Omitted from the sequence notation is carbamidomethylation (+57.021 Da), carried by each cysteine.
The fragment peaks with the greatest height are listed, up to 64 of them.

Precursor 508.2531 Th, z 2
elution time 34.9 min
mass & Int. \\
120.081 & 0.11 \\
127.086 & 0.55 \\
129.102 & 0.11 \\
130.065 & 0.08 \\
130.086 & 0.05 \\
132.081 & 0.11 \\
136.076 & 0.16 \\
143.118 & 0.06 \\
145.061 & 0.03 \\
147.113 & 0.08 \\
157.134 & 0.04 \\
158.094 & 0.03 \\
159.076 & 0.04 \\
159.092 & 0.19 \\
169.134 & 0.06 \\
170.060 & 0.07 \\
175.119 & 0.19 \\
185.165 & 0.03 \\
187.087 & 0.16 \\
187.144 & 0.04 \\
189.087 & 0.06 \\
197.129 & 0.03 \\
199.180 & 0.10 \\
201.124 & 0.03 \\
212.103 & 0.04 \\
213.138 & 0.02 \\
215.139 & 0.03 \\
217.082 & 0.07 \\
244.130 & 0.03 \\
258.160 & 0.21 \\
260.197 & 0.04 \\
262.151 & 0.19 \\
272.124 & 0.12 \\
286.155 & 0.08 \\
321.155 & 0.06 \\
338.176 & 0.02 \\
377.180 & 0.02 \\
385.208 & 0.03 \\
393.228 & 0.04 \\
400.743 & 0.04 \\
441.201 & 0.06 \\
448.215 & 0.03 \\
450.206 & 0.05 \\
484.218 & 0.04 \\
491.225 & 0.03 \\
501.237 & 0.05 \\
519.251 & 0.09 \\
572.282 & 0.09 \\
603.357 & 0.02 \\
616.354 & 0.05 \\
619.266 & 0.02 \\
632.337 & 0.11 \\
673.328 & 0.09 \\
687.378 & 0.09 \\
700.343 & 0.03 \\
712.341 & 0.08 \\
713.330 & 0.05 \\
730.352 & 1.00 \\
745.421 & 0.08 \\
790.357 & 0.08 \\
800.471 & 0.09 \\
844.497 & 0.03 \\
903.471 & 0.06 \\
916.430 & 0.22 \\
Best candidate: VWGTAYYR - high
Mass error: -0.7 ppm
Share of listed intensity explained: 43%
Backbone bonds with an ion: 5 of 7
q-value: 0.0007
Observed mass: 1014.492 Da
Order not shown by the fragments: A5-Y7
Peaks accounted for:
imm Y	136.076
y1-NH3	158.094
internal GT	159.076
imm W	159.092
y1	175.119
a2	258.160
b2	286.155
y2-NH3	321.155
y7-NH3 2+	450.206
y3-NH3	484.218
y4	572.282
y5	673.328
y6-H2O	712.341
y6-NH3	713.330
y6	730.352
y7	916.430

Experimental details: Sample details: organism: Metallosphaera javensis and Candidatus Micrarchaeota ARM-1; material: whole cells; treatment: co-culture with symbiont ARM-1. Cleavage enzyme: trypsin. Instrument used: Orbitrap Exploris 480. Fragmentation used: HCD.